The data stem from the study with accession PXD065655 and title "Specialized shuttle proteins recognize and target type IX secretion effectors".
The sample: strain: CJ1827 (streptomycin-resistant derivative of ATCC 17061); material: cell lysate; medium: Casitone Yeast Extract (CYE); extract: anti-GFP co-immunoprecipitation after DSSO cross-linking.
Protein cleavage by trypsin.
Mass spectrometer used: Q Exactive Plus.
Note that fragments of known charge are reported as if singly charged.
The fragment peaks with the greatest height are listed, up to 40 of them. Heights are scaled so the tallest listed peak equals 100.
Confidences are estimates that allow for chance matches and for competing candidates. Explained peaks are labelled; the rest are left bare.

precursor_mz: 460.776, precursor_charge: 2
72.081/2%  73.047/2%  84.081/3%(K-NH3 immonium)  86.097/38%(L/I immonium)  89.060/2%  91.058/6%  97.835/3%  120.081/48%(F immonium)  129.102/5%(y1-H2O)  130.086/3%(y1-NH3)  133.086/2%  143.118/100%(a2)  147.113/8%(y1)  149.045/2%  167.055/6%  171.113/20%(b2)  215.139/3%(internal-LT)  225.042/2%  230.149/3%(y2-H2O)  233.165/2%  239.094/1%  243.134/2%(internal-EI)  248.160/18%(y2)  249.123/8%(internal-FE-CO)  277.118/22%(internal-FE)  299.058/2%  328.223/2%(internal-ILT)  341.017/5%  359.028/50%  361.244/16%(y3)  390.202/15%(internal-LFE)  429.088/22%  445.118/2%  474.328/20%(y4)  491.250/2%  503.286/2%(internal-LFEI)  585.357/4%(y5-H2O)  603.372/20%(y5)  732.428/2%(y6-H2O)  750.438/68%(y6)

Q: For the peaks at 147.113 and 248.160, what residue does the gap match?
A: A gap of 101.047 fits threonine (T), residue mass 101.048.

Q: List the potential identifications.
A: GLFEILTK (confidence 0.99)

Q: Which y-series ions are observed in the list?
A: y1, y2, y3, y4, y5 and y6.